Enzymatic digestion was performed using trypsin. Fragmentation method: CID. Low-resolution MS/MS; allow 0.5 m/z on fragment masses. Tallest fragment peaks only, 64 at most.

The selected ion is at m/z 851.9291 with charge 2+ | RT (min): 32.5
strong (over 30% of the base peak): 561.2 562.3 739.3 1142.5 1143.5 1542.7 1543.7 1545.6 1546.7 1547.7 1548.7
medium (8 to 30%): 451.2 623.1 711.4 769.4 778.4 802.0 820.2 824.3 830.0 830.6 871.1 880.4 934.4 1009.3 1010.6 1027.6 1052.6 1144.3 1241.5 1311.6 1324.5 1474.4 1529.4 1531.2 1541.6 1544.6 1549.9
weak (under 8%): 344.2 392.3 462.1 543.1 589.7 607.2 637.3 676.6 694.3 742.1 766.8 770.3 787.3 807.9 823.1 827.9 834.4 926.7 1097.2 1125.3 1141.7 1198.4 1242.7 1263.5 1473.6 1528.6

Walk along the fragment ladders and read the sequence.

Precursor m/z = 851.9291, charge = 2+, neutral mass = 1701.844 Da.

Reading the y ions from the C-terminus, with water plus a proton (19.018) as the start:
y(n) 462.1: +443.1 = an open gap
y(n) 561.2: +99.1 = V
y(n) 1009.3: +448.1 = an open gap
y(n) 1311.6: +302.3 = an open gap
Going from the last y ion to the whole peptide (MH+): 391.3 = S with the terminal +304.21

b-ion ladder, read starting at the N-terminus, from a single proton (1.007):
b1 392.3: +391.3 = S with the terminal +304.21
b3 607.2: +214.9 = possibly N + T, or Q + S (order not shown)
b4 694.3: +87.1 = S
b5 880.4: +186.1 = W
b6 1027.6: +147.2 = F
b7 1142.5: +114.9 = D
b8 1241.5: +99.0 = V
b10 1528.6: +287.1 = possibly M + R, or T + W (order not shown)
Last b ion to MH+ minus water: 156.2 = R

These steps get as far as (+304.21)-S<gap 214.9>SWFDV<gap 287.1>R, leaving the gaps open.

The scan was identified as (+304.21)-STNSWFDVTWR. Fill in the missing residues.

214.9 = TN (calculated 215.091)
287.1 = TW (calculated 287.127)
Calculated mass 1701.842 Da; observed 1701.844 Da.

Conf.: 0.99
Fragment matches:
  344.2 y2-NH3
  392.3 b1
  462.1 y3
  561.2 y4
  562.3 y4 13C
  607.2 b3
  694.3 b4
  880.4 b5
  1009.3 y7
  1027.6 b6
  1125.3 b7-NH3
  1142.5 b7
  1143.5 b7 13C
  1241.5 b8
  1242.7 b8 13C
  1311.6 y10
  1324.5 b9-H2O
  1528.6 b10